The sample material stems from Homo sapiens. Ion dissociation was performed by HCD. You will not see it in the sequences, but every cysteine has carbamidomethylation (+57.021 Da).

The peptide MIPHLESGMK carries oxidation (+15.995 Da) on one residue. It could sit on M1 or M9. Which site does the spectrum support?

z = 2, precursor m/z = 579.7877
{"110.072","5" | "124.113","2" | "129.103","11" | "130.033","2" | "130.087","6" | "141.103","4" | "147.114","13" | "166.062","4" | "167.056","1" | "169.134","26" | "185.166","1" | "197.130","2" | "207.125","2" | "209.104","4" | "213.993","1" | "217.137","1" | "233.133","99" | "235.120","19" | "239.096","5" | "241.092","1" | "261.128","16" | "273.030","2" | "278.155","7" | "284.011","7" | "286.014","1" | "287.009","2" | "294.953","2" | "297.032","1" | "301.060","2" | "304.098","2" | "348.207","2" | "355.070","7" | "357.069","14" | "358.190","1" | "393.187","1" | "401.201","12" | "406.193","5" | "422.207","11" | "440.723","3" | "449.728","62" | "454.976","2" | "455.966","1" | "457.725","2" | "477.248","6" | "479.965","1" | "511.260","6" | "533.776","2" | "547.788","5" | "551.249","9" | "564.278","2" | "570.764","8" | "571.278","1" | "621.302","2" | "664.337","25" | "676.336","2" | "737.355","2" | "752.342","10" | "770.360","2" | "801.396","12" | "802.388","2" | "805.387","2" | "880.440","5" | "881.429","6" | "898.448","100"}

What is seen for y8²⁺ at 449.728, y6 at 664.337 and y8 at 898.448 fits M1 and does not fit M9. The residue carrying it is M1: M[Oxidation]IPHLESGMK.

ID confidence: 99%
Annotation:
y8: 898.448
a2: 233.133
y8²⁺: 449.728
y6: 664.337
PH internal: 235.120
b2: 261.128
y1: 147.114
y7: 801.396
y7²⁺: 401.201
y1-H2O: 129.103
y4: 422.207
y5: 551.249
y2: 278.155
PHLE internal: 477.248
y1-NH3: 130.087
b8: 881.429
y8-H2O: 880.440
parent-CH4SO²⁺: 547.788
imm. H: 110.072
y8-H2O²⁺: 440.723
PH-CO internal: 207.125
b2-CH4SO: 197.130
PHLESG internal: 621.302
IPH internal: 348.207
PHLES internal: 564.278
parent-NH3²⁺: 571.278